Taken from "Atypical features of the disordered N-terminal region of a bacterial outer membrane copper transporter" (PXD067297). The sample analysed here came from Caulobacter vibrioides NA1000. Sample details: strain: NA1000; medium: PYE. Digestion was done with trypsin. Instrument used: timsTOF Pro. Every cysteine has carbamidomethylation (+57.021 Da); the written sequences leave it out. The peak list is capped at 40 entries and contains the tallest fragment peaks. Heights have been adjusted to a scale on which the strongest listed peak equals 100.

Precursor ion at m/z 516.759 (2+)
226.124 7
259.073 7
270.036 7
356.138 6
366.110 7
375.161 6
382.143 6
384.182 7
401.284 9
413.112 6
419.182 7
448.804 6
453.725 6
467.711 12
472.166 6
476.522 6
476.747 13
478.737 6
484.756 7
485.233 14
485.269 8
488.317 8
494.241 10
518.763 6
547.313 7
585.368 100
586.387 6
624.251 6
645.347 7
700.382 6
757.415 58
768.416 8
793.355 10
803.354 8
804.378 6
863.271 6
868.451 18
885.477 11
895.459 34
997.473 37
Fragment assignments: 585.37 (y5); 757.42 (y7); 868.45 (y8-NH3); 885.48 (y8); 401.28 (y3); 488.32 (y4); 484.76 (precursor-CH4SO++); 259.07 (b2-NH3)
Proposed peptides:
1. M[+15.9949]QGDPSIIR | 0.99
Modified residues: oxidation on M1
Formula: C42H73N13O15S
Monoisotopic mass: 1031.5070 Da
Cleavages seen: 5 of 8
Source protein: Bacterioferritin (CCNA_03371, A0A0H3CC54)
Taxon: Caulobacter vibrioides
Residues whose order the peaks leave open: G3-D4, I7-R9